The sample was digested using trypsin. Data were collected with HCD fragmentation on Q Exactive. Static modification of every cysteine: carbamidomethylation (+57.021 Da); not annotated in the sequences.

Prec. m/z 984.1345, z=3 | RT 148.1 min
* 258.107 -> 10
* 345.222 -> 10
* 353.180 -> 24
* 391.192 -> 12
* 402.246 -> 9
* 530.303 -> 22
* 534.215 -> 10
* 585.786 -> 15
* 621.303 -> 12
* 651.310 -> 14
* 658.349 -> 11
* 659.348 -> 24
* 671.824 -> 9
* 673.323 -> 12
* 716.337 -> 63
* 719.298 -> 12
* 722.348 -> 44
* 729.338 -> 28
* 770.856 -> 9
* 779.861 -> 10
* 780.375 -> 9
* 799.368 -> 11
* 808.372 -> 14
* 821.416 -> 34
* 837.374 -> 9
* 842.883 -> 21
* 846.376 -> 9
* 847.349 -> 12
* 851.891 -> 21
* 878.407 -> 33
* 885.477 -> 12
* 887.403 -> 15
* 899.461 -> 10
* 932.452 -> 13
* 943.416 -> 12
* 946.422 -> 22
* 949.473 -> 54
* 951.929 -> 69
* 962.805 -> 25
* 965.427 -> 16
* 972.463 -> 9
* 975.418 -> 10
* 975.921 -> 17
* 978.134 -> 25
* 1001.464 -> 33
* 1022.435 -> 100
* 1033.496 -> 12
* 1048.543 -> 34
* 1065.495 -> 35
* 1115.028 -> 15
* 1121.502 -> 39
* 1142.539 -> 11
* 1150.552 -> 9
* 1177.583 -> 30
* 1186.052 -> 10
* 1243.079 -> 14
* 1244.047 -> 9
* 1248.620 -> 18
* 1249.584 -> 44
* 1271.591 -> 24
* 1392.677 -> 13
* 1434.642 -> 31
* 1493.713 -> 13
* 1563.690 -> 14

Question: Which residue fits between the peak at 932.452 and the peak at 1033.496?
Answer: The gap comes to 101.044. The residue that fits is threonine (T), residue mass 101.048.

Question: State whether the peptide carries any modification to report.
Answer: Yes, this peptide has cyclisation to pyroglutamate on the N-terminus and oxidation on M23.

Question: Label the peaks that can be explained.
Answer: 391.192 is y3; 651.310 is y5; 722.348 is y6; 821.416 is y7; 949.473 is y8; 1048.543 is y9; 1177.583 is y10; 1248.620 is y11; 1392.677 is y13; 1493.713 is y14; 1142.539 is y21++; 1186.052 is y22++; 1243.079 is y23++; 353.180 is b3; 932.452 is b8; 1033.496 is b9; 585.786 is b10++; 621.303 is b11++; 671.824 is b12++; 729.338 is b13++; 779.861 is b14++; 808.372 is b15++; 851.891 is b16++; 887.403 is b17++; 951.929 is b18++; 1001.464 is b19++; 1065.495 is b20++; 1115.028 is b21++; 1150.552 is b22++; 658.349 is y6-CH4SO; 885.477 is y8-CH4SO; 770.856 is b14-H2O++; 799.368 is b15-H2O++; 842.883 is b16-H2O++; 878.407 is b17-H2O++; 943.416 is b18-NH3++; 1271.591 is b24-H2O++; 962.805 is parent-CH4SO+++; 978.134 is parent-H2O+++

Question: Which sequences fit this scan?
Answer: {"(pyro)-QQLINSHQTHATDTGSAEVQVAM(ox)LSER": "99%"}

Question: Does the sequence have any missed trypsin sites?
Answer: Missed cleavages: none.

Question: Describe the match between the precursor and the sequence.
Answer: Since the calculated m/z is 984.1368, the error works out to -2.4 ppm.